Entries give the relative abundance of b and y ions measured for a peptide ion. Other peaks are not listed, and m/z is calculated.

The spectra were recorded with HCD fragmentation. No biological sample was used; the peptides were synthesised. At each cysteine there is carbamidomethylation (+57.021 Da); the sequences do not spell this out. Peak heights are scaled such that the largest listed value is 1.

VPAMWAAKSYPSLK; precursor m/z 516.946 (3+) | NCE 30
147.113 = 0.181 = y1, 197.128 = 0.100 = b2, 260.197 = 0.075 = y2, 268.166 = 0.012 = b3, 347.229 = 0.031 = y3
411.740 = 0.058 = y7(2+), 444.282 = 0.339 = y4, 447.258 = 0.031 = y8(2+), 482.777 = 0.075 = y9(2+), 575.816 = 0.278 = y10(2+)
607.345 = 0.076 = y5, 641.337 = 0.469 = y11(2+), 645.321 = 0.010 = b12(2+), 656.323 = 0.013 = b6, 676.855 = 0.864 = y12(2+)
694.377 = 0.353 = y6, 725.382 = 1.000 = y13(2+), 822.472 = 0.186 = y7, 893.509 = 0.208 = y8, 964.546 = 0.252 = y9
1150.625 = 0.151 = y10, 1281.666 = 0.014 = y11

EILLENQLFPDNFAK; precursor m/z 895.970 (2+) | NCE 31
147.113 = 0.159 = y1, 218.150 = 0.051 = y2, 243.134 = 0.427 = b2, 356.218 = 0.357 = b3, 365.218 = 0.074 = y3
469.302 = 0.076 = b4, 479.261 = 0.135 = y4, 691.341 = 1.000 = y6, 838.409 = 0.475 = y7, 840.446 = 0.080 = b7
951.493 = 0.303 = y8, 1079.552 = 0.098 = y9, 1193.595 = 0.287 = y10, 1322.638 = 0.282 = y11, 1435.722 = 0.140 = y12

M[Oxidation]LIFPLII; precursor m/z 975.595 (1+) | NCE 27
245.186 = 0.135 = y2, 261.127 = 0.352 = b2, 358.270 = 0.014 = y3, 374.211 = 1.000 = b3, 455.323 = 0.866 = y4
521.279 = 0.344 = b4, 602.391 = 0.458 = y5, 618.332 = 0.080 = b5, 715.475 = 0.017 = y6, 731.416 = 0.259 = b6
844.500 = 0.271 = b7

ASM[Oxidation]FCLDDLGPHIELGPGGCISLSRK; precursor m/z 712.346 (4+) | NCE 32
147.113 = 0.362 = y1, 159.076 = 0.134 = b2, 295.685 = 0.151 = y5(2+), 306.112 = 0.389 = b3, 352.227 = 0.145 = y6(2+)
390.246 = 0.187 = y3, 432.242 = 0.135 = y7(2+), 453.180 = 0.094 = b4, 460.753 = 0.137 = y8(2+), 503.330 = 0.207 = y4
537.790 = 0.482 = y10(2+), 541.959 = 0.061 = y15(3+), 566.301 = 0.342 = y11(2+), 574.310 = 0.049 = y16(3+), 590.362 = 1.000 = y5
593.317 = 0.122 = y17(3+), 622.843 = 0.136 = y12(2+), 631.012 = 0.343 = y18(3+), 669.354 = 0.187 = y19(3+), 687.364 = 0.196 = y13(2+)
703.446 = 0.298 = y6, 707.697 = 0.355 = y20(3+), 743.906 = 0.081 = y14(2+), 745.391 = 0.242 = y21(3+), 798.735 = 0.333 = y22(3+)
812.435 = 0.129 = y15(2+), 847.758 = 0.229 = y23(3+), 860.962 = 0.121 = y16(2+), 863.477 = 0.153 = y7, 889.473 = 0.335 = y17(2+)
920.498 = 0.154 = y8, 946.015 = 0.148 = y18(2+), 977.520 = 0.188 = y9, 1003.528 = 0.155 = y19(2+), 1061.042 = 0.420 = y20(2+)
1074.572 = 0.146 = y10, 1117.583 = 0.243 = y21(2+), 1131.594 = 0.099 = y11

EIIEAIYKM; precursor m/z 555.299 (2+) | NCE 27
150.058 = 0.155 = y1, 243.134 = 0.750 = b2, 277.654 = 0.009 = y4(2+), 278.153 = 0.412 = y2, 356.218 = 0.074 = b3
377.694 = 0.008 = y6(2+), 434.236 = 0.210 = y7(2+), 441.217 = 0.533 = y3, 485.261 = 0.038 = b4, 490.778 = 0.010 = y8(2+)
554.301 = 0.309 = y4, 556.298 = 0.122 = b5, 625.338 = 0.746 = y5, 669.382 = 0.084 = b6, 754.380 = 0.957 = y6
832.445 = 0.040 = b7, 867.464 = 1.000 = y7, 960.540 = 0.007 = b8, 980.549 = 0.025 = y8

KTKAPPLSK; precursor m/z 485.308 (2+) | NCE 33
147.113 = 0.304 = y1, 230.150 = 0.173 = b2, 234.145 = 0.030 = y2, 421.261 = 0.032 = y8(2+), 444.282 = 0.106 = y4
541.334 = 0.040 = y5, 612.372 = 0.393 = y6, 740.466 = 0.505 = y7, 823.504 = 0.234 = b8, 841.514 = 1.000 = y8

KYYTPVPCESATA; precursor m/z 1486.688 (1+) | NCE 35
292.166 = 0.022 = b2, 455.229 = 0.068 = b3, 556.277 = 0.163 = b4, 638.245 = 0.026 = y6, 653.329 = 0.052 = b5
735.298 = 1.000 = y7, 752.398 = 0.540 = b6, 834.366 = 0.029 = y8, 849.451 = 0.011 = b7, 931.419 = 0.242 = y9
1009.481 = 0.029 = b8, 1032.467 = 0.058 = y10, 1138.524 = 0.046 = b9, 1195.530 = 0.016 = y11, 1225.556 = 0.020 = b10
1296.593 = 0.034 = b11, 1397.641 = 0.015 = b12

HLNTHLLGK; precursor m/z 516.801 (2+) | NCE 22
147.113 = 0.438 = y1, 204.134 = 0.451 = y2, 251.150 = 0.598 = b2, 317.218 = 0.216 = y3, 358.696 = 0.175 = b6(2+)
443.748 = 0.133 = b8(2+), 716.384 = 0.181 = b6, 782.452 = 1.000 = y7, 895.536 = 0.239 = y8

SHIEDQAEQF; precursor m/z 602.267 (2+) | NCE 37
166.086 = 0.492 = y1, 225.098 = 1.000 = b2, 291.630 = 0.021 = b5(2+), 294.145 = 0.083 = y2, 338.182 = 0.643 = b3
355.659 = 0.040 = b6(2+), 391.177 = 0.024 = b7(2+), 467.225 = 0.294 = b4, 494.225 = 0.009 = y4, 582.252 = 0.449 = b5
710.310 = 0.551 = b6, 781.348 = 0.416 = b7, 910.390 = 0.128 = b8, 1038.449 = 0.013 = b9